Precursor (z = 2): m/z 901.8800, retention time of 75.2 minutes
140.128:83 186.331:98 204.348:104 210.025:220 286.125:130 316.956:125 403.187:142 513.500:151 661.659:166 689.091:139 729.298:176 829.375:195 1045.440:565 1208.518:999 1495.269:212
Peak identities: 829.375 y7, 1045.440 y9, 1208.518 y10
First choice: YGTC[+57.0215]LYTDTTDYSSR (confidence 60%)

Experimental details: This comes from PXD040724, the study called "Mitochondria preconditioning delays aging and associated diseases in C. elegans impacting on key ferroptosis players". The analysed material came from Caenorhabditis elegans. Experimental condition: material: whole worms; extract: tryptic digest of worm lysate. The proteins were cleaved with trypsin. Acquired on Q Exactive.